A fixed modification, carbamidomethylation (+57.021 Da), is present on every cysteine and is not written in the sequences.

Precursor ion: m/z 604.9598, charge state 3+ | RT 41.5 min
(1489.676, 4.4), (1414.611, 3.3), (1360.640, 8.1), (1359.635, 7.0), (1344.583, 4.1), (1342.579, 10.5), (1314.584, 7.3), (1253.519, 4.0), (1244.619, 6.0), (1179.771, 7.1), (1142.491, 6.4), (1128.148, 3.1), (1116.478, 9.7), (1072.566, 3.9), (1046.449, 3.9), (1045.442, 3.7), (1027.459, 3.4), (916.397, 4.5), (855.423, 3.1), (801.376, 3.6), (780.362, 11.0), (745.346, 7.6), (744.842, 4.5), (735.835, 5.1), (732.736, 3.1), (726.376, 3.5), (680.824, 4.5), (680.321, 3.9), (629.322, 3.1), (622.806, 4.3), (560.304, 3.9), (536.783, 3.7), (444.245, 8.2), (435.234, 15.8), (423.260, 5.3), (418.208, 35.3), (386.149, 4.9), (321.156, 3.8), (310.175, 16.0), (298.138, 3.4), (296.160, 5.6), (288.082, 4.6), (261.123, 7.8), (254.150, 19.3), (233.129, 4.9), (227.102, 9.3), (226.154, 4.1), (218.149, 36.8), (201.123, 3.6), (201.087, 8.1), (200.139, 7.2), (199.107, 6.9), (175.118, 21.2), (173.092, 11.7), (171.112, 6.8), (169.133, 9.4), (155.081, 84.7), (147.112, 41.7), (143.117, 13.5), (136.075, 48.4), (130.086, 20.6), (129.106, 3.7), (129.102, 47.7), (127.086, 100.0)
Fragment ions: 127.086 = a2; 129.102 = y1-H2O; 130.086 = y1-NH3; 143.117 = int AV-CO; 147.112 = y1; 155.081 = b2; 171.112 = int AV; 173.092 = int AE-CO; 199.107 = int EP-CO; 200.139 = y2-H2O; 201.087 = int AE; 201.123 = y2-NH3; 218.149 = y2; 226.154 = a3; 227.102 = int EP; 254.150 = b3; 288.082 = int DGD; 298.138 = int PEA; 444.245 = y4; 536.783 = y9++; 622.806 = y11++; 680.321 = y12++; 680.824 = y12++ 13C; 735.835 = y13-H2O++; 744.842 = y13++; 745.346 = y13++ 13C; 780.362 = y14++; 1072.566 = y9; 1244.619 = y11; 1359.635 = y12; 1360.640 = y12 13C
Sequences that fit:
1. [Delta:H(2)C(2)]-GAVAEDGDELRTEPEAK, probability 85%
2. something unlisted, probability 15%
Error: +2.1 ppm | Bond coverage: 9 of 16 | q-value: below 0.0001 | Protein match: DNA repair nuclease/redox regulator APEX1 (APEX1, P27695) | Precursor neutral mass: 1811.858 Da | Order not shown by the fragments: G1-A2, G7-D8, E9-E13, P14-E15

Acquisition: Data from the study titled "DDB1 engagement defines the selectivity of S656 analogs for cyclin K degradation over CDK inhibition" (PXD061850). Sampled organism(s): Homo sapiens. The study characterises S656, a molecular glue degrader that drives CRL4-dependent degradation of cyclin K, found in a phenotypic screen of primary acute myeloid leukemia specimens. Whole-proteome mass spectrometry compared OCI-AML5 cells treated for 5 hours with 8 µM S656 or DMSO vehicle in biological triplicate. Conditions of this sample: strain: OCI-AML5; material: cells. Protein cleavage by trypsin. Measured on Q Exactive HF (HCD).